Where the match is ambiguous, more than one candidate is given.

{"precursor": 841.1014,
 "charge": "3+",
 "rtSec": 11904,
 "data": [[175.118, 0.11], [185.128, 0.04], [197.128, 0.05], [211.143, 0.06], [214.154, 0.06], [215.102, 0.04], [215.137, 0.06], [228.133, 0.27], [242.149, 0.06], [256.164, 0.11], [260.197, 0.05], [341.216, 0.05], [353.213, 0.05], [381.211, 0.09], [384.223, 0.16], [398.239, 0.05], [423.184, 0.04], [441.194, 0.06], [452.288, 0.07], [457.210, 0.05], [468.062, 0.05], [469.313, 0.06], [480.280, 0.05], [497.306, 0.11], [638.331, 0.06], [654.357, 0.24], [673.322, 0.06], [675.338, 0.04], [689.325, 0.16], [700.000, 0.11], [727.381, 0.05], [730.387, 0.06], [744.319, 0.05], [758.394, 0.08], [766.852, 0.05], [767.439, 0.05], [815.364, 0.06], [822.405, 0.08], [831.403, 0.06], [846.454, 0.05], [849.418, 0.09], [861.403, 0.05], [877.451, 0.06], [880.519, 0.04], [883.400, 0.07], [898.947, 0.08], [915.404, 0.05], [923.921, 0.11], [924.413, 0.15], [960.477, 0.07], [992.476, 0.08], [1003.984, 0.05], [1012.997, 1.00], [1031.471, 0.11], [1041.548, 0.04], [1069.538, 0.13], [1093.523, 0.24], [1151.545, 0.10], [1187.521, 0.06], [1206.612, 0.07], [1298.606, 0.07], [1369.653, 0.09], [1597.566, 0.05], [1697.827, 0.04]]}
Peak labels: 260.197 [y2] | 689.325 [y6] | 1151.545 [y10] | 1298.606 [y11] | 1369.653 [y12] | 1697.827 [y16] | 849.418 [y16++] | 898.947 [y17++] | 1012.997 [y19++] | 1069.538 [y20++] | 256.164 [b3] | 384.223 [b4] | 497.306 [b5] | 1003.984 [y19-H2O++] | 480.280 [b5-NH3] | 469.313 [a5] | 341.216 [internal-VQI]
Sequence: GVVQIPMVGGTIAFGYNKPGC[Carbamidomethyl]DLK, probability 0.90
Calculated mass: 2520.2869 Da
Precursor mass error: -1.8 ppm
Intensity explained: 40%
Residues the ladder does not order: G1-V3, P6-M7, G9-I12, G15-K18, P19-D22, L23-K24

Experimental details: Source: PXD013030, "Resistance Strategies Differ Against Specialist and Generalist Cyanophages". Sample conditions: organism: Synechococcus; treatment: cyanophage infection. The proteins had been digested by trypsin. Fragment spectra were generated by HCD and measured on Q Exactive.